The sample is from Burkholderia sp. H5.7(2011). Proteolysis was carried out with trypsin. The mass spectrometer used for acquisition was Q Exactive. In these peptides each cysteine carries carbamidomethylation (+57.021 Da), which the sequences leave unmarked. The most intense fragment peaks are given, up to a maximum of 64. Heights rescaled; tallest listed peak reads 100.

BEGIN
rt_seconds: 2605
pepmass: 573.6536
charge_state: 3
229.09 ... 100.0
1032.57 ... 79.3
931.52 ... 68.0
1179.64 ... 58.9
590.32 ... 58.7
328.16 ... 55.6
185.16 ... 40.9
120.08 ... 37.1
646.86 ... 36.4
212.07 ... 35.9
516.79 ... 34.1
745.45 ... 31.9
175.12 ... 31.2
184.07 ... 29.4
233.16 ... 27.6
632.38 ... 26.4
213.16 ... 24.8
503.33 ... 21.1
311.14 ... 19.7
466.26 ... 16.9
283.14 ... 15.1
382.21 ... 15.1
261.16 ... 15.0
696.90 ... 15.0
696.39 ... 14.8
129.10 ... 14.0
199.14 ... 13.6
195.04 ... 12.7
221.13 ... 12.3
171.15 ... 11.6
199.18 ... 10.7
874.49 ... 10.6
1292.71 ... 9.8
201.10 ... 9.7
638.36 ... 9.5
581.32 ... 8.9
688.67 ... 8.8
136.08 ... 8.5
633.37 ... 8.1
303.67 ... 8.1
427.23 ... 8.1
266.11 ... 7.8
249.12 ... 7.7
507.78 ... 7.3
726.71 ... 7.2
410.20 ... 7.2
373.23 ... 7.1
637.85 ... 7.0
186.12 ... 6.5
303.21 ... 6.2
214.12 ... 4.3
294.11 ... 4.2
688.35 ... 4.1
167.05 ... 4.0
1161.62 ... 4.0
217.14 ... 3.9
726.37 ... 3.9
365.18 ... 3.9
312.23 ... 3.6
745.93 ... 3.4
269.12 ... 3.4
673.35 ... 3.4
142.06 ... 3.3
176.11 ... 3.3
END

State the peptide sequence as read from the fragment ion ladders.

Converting the precursor at m/z 573.6536 (3+) to neutral mass gives 1717.939 Da.

The y-ion series, read from the C-terminus, with a start of 19.018 (water plus a proton):
y1 175.12: +156.10 = R
y2 303.21: +128.09 = K
y4 503.33: +200.12 = a gap that could be L/I + S, or T + V
y5 632.38: +129.05 = E
y6 745.45: +113.07 = L/I
y7 874.49: +129.04 = E
y8 931.52: +57.03 = G
y9 1032.57: +101.05 = T
y10 1179.64: +147.07 = F
y11 1292.71: +113.07 = L/I
Subtract the last y ion from the whole peptide (MH+): 426.24 = a gap of unknown composition

b series (read from the N-terminus; start 1.007, a proton):
b2 229.09: +228.08 = a gap that could be M + P, or N + N
b3 328.16: +99.07 = V
b4 427.23: +99.07 = V

The steps fix <228.08>VVLFTGELE<200.12>KR, where a mass stands for residues that they leave open. Any L could be I.

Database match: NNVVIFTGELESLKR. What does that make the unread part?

NN weighs 228.086, for the gap of 228.08.
SL weighs 200.116, for the gap of 200.12.
Its calculated mass is 1717.936 Da, and the precursor gives 1717.939.

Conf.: very high, 99%
Ion assignments:
120.08 → immonium F
171.15 → VV-CO internal
175.12 → y1+
185.16 → VI-CO internal
186.12 → NV-CO internal
199.14 → VV internal
201.10 → a2+
212.07 → b2-NH3+
213.16 → VI internal
214.12 → NV internal
221.13 → FT-CO internal
229.09 → b2+
233.16 → IF-CO internal
249.12 → FT internal
261.16 → IF internal
303.21 → y2+
311.14 → b3-NH3+
312.23 → VVI internal
328.16 → b3+
373.23 → y6++
410.20 → b4-NH3+
427.23 → b4+
466.26 → y8++
503.33 → y4+
507.78 → y9-H2O++
516.79 → y9++
581.32 → y10-H2O++
590.32 → y10++
632.38 → y5+
646.86 → y11++
696.39 → y12++
696.90 → y12++ M+1
745.45 → y6+
745.93 → y13++
874.49 → y7+
931.52 → y8+
1032.57 → y9+
1161.62 → y10-H2O+
1179.64 → y10+
1292.71 → y11+